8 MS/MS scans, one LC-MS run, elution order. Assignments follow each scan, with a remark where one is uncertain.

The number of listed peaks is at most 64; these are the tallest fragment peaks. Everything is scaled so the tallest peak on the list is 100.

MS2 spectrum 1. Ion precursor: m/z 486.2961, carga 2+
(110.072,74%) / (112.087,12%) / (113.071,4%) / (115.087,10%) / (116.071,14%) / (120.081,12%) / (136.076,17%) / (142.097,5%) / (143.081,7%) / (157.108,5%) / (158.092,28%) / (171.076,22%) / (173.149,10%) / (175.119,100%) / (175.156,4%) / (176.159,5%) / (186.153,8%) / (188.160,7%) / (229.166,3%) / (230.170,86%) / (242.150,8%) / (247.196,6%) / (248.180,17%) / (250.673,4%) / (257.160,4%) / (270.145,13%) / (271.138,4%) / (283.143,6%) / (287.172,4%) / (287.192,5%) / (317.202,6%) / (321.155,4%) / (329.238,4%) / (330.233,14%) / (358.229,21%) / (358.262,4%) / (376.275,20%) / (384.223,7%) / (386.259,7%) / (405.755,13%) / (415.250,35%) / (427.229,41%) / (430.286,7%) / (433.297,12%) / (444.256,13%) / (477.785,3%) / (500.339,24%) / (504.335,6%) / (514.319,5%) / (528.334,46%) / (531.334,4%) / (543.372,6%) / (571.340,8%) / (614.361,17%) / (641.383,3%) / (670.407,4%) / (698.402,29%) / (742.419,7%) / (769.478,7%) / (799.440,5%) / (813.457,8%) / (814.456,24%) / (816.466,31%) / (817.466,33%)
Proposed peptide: (tmt)-QGLP(ox)GVR
Certainty: probable
Other contenders: none in contention
Backbone bonds with an ion: 6 of 6 | Observed mass: 970.578 Da
Explained peaks: y1 = 175.12 | y4 = 444.26 | y6 = 614.36 | b1 = 358.23 | b2 = 415.25 | b3 = 528.33 | b4 = 641.38 | b5 = 698.40 | y1-H2O = 157.11 | y1-NH3 = 158.09 | y2-NH3 = 257.16 | y4-NH3 = 427.23 | a1 = 330.23 | a3 = 500.34 | a5 = 670.41 | prec-NH3++ = 477.79 | int. P(ox)GV = 270.15 | R-NH3 immonium = 112.09 | intact tag = 230.17

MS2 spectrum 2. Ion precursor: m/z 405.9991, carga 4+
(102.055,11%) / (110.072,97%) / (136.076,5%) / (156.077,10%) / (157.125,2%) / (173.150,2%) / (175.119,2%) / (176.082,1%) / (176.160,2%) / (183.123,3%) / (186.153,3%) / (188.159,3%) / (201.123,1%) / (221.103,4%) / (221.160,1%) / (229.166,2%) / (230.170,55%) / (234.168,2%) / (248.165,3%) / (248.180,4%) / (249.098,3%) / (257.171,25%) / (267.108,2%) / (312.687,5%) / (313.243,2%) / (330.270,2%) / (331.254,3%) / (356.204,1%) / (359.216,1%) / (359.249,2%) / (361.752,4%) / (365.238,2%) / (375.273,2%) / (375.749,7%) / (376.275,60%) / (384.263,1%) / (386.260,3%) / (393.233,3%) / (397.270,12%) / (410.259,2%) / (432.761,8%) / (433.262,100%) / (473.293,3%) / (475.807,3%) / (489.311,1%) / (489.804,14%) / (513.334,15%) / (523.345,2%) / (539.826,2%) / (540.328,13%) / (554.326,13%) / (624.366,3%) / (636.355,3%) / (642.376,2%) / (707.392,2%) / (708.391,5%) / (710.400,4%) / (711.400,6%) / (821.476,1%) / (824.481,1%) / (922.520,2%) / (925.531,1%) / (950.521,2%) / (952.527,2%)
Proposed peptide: (tmt)-YK(tmt)DLEHK(tmt) with an M+1 precursor
Certainty: secure
Other contenders: none in contention
Backbone bonds with an ion: 6 of 6 | Observed mass: 1619.967 Da (M+1 peak)
Explained peaks: y1 = 376.28 | y2 = 513.33 | y2++ = 257.17 | y3 = 642.38 | b1 = 393.23 | b2++ = 375.75 | b3++ = 433.26 | b4++ = 489.80 | b5++ = 554.33 | y1-NH3 = 359.25 | y3-H2O = 624.37 | y3-H2O++ = 312.69 | a1 = 365.24 | int. EH-H2O = 249.10 | int. EH = 267.11 | int. K(tmt)D = 473.29 | E immonium = 102.06 | H immonium = 110.07 | Y immonium = 136.08 | intact tag = 230.17

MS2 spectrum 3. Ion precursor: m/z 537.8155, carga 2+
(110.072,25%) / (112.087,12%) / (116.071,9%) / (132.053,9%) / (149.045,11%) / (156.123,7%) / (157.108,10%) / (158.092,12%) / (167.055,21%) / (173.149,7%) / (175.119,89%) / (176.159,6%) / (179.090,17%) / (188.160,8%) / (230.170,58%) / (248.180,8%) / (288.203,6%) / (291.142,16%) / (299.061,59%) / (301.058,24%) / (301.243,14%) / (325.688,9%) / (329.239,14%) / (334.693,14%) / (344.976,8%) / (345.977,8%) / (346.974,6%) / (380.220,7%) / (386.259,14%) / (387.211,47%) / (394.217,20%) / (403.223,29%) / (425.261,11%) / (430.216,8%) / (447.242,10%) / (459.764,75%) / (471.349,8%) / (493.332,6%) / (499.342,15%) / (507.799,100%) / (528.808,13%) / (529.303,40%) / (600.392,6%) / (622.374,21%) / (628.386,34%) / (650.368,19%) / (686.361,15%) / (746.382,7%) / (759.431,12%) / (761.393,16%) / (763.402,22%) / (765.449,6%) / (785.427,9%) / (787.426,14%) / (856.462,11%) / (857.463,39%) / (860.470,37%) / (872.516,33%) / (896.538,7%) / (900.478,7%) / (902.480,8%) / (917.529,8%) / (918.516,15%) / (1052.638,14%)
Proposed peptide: (tmt)-VGLEHLR plus a sodium ion in place of a proton (+21.982 Da), site not determined
Certainty: probable
Other contenders: none in contention
Observed mass: 1073.616 Da
Explained peaks: y1 = 175.12 | y2 = 288.20 | y3 = 425.26 | b1 = 329.24 | b2 = 386.26 | b3 = 499.34 | b4 = 650.37 | b5 = 787.43 | b5++ = 394.22 | y1-H2O = 157.11 | y1-NH3 = 158.09 | a1 = 301.24 | a3 = 471.35 | a4 = 622.37 | a5 = 759.43 | prec-H2O++ = 528.81 | prec-NH3++ = 529.30 | H immonium = 110.07 | R-NH3 immonium = 112.09 | intact tag = 230.17

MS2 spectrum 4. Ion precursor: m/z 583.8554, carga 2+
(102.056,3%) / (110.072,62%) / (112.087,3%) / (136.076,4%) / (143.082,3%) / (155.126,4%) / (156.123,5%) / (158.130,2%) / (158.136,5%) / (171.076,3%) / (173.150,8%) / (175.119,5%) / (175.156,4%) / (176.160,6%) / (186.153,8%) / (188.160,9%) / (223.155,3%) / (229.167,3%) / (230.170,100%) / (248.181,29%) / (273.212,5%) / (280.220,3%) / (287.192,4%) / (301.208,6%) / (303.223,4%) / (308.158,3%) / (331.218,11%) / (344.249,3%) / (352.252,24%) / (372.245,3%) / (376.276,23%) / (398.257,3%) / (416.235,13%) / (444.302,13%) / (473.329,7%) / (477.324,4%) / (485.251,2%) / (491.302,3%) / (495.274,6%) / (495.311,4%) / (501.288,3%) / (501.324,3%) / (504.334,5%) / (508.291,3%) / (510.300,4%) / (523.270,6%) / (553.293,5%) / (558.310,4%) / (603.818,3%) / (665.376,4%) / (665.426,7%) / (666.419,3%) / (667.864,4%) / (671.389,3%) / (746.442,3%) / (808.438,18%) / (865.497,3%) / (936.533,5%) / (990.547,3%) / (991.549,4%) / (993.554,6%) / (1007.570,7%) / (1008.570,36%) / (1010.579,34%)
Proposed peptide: (tmt)-AAYTGPK(tmt) with an M+1 precursor
Certainty: uncertain
Other contenders: none in contention
Observed mass: 1165.696 Da (M+1 peak)
Explained peaks: y1 = 376.28 | y2 = 473.33 | y6 = 865.50 | b1 = 301.21 | b2 = 372.25 | a1 = 273.21 | a2 = 344.25 | Y immonium = 136.08 | intact tag = 230.17

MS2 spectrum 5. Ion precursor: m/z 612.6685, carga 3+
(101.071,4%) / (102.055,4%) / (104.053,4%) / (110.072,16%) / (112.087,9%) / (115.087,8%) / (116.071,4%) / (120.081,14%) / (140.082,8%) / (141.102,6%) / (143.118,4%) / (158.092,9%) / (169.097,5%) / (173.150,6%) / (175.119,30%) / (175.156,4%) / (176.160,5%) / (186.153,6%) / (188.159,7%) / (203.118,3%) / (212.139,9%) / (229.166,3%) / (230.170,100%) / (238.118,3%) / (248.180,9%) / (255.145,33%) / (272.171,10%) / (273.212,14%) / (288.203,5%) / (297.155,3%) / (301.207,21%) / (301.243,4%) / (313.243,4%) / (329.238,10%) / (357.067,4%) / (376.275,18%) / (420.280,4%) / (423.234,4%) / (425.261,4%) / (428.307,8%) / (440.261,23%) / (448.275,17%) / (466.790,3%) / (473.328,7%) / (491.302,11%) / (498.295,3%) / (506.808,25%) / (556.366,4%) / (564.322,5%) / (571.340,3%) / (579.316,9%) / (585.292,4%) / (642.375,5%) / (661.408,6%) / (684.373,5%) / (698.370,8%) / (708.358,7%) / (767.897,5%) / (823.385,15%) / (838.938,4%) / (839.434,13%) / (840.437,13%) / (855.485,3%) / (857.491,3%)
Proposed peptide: (tmt)-AFMEDNTK(tmt)PAPR with an M+1 precursor
Certainty: secure
Other contenders: none in contention
Backbone bonds with an ion: 8 of 11 | Observed mass: 1834.984 Da (M+1 peak)
Explained peaks: y1 = 175.12 | y2 = 272.17 | y4 = 440.26 | y7++ = 506.81 | y8++ = 564.32 | y11++ = 767.90 | b1 = 301.21 | b2 = 448.28 | b3 = 579.32 | b4 = 708.36 | b5 = 823.39 | b8++ = 698.37 | y1-NH3 = 158.09 | y2-NH3 = 255.15 | y4-NH3 = 423.23 | y7-NH3++ = 498.30 | a1 = 273.21 | a2 = 420.28 | int. PA-CO = 141.10 | int. PA = 169.10 | int. TK(tmt)P = 556.37 | E immonium = 102.06 | M immonium = 104.05 | R-NH3 immonium = 112.09 | F immonium = 120.08 | intact tag = 230.17

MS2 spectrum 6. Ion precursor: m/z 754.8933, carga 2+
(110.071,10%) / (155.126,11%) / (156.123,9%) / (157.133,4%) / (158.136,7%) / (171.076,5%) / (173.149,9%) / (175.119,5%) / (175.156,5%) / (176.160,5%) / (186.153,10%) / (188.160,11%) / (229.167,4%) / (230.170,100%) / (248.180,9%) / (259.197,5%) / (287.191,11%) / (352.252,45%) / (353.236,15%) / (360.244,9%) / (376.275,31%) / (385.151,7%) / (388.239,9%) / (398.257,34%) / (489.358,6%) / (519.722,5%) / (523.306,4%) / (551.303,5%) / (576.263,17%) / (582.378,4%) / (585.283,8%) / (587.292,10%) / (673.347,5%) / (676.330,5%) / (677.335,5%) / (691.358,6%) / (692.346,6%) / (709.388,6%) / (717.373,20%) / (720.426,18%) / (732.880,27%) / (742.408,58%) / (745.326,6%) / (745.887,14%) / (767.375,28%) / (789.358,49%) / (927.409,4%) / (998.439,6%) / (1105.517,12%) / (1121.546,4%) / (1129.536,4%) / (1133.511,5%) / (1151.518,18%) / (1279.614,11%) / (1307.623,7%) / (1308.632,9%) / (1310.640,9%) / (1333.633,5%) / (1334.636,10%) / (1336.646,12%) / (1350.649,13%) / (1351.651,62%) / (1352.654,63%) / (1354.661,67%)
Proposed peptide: no confident match
Observed mass: 1507.772 Da

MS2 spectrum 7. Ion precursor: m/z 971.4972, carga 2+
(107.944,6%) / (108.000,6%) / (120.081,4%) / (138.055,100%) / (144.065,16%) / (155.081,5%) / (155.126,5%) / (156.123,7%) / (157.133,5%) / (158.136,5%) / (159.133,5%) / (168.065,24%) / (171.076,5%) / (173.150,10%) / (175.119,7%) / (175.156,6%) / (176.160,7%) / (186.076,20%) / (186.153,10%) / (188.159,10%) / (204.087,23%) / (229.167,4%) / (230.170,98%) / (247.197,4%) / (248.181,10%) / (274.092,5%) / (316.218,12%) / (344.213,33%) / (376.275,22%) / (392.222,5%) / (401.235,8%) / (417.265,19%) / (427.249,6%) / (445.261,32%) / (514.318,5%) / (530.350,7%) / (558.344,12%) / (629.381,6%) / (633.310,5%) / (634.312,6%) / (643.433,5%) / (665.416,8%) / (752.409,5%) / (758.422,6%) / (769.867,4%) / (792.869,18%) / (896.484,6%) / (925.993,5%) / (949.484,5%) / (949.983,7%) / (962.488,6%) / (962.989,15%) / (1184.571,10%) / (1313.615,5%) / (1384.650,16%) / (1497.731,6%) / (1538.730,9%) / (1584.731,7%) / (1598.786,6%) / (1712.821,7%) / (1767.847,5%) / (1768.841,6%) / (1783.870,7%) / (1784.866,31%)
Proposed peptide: unknown
Observed mass: 1940.980 Da

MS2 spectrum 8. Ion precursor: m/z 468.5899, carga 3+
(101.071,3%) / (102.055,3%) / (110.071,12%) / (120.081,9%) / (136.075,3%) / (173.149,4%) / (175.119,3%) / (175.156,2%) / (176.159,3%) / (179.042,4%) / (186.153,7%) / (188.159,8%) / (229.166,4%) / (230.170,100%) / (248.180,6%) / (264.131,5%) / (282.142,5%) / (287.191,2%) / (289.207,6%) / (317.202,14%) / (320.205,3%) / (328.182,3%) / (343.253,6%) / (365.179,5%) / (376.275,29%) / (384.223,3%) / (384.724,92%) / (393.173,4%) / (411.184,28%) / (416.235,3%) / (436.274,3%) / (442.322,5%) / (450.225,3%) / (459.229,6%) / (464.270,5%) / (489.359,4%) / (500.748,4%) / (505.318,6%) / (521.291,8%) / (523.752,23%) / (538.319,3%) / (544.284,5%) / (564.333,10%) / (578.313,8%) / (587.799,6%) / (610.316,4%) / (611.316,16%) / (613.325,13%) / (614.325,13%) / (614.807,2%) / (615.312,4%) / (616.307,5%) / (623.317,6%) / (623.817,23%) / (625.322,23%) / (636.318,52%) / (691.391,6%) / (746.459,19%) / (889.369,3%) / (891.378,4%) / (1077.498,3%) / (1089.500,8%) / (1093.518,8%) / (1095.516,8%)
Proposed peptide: (tmt)-SFGDLQEK(tmt), carrying a sodium ion in place of a proton (+21.982 Da) at an undetermined site
Certainty: probable
Other contenders: none in contention
Observed mass: 1402.748 Da
Explained peaks: y1 = 376.28 | y3++ = 328.18 | y4++ = 384.72 | y7++ = 544.28 | b1 = 317.20 | b2 = 464.27 | b3 = 521.29 | b4 = 636.32 | a1 = 289.21 | a2 = 436.27 | int. LQE(na) = 393.17 | Q immonium = 101.07 | F immonium = 120.08 | intact tag = 230.17

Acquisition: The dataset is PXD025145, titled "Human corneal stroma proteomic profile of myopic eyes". The sample was prepared from Homo sapiens. Sample details: run type: fraction series; material: corneal stroma tissue (surgical lenticule); clinical group: myopia; tmt channels: low myopia (3 pools) and high myopia (3 pools); fraction: fraction 8. Proteins were cut into peptides with trypsin. The peptide ions were fragmented by HCD; the mass spectrometer was Q Exactive.